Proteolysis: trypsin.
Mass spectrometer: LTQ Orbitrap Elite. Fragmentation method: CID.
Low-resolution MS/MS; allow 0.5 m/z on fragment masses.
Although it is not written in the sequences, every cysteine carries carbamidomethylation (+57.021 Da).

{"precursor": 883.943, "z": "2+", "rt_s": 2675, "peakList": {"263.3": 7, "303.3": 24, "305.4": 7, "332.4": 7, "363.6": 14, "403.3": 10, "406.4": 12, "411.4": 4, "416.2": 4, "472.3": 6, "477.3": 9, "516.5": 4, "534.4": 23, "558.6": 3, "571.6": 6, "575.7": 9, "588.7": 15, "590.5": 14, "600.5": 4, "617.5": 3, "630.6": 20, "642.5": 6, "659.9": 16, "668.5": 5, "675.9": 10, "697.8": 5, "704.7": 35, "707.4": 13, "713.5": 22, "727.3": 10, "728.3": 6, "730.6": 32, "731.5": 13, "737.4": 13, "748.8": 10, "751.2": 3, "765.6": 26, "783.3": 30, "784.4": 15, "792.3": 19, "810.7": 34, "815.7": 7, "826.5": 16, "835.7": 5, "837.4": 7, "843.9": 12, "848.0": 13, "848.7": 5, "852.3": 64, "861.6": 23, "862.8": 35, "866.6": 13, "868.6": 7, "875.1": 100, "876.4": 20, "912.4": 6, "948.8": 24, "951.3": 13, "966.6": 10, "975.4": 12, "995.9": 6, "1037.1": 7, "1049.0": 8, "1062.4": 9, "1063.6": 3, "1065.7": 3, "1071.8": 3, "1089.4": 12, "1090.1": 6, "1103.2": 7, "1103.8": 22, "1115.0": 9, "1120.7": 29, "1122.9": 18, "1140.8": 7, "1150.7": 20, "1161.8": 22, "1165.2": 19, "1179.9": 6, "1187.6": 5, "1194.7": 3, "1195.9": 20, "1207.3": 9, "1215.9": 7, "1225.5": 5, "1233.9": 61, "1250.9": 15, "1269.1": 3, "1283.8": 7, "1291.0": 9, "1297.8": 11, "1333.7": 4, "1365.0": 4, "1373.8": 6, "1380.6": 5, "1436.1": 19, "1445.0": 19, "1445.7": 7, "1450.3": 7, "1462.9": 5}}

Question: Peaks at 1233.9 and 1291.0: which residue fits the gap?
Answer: Spacing 57.1 -> glycine (G), residue mass 57.0.

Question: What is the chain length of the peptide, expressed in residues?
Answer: 19 residues.

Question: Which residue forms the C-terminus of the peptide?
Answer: Lysine [K].

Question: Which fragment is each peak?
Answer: 305.4: y3+; 477.3: y5+; 534.4: y6+; 704.7: y8+; 835.7: y9+; 948.8: y10+; 1122.9: y12+; 1179.9: y13+; 590.5: y13++; 1250.9: y14+; 1365.0: y15+; 1436.1: y16+; 792.3: y17++; 848.7: y18++; 332.4: b3+; 403.3: b4+; 588.7: b6+; 1120.7: b12+; 1233.9: b13+; 1291.0: b14+; 1462.9: b16+; 516.5: y6-H2O+; 630.6: y7-NH3+; 1161.8: y13-H2O+; 571.6: b6-NH3+; 1103.8: b12-NH3+; 1215.9: b13-H2O+; 1373.8: b15-H2O+; 1445.0: b16-H2O+; 875.1: p-H2O++

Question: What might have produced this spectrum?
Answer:
  AIM[Oxidation]ANAGSSLMGIGTATGK 99%

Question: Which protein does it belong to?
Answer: Cell division protein FtsZ homolog 2-1, chloroplastic (FTSZ2-1, O82533), residues 325 to 343 (shared; other genes: 5).

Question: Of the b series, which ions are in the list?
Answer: b3, b4, b6, b12, b13, b14 and b16.

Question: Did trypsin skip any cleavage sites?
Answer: Missed cleavages: none.

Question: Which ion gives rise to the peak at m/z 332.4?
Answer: m/z 332.4 represents b3+, namely the first 3 residues (AIM), charge 1+.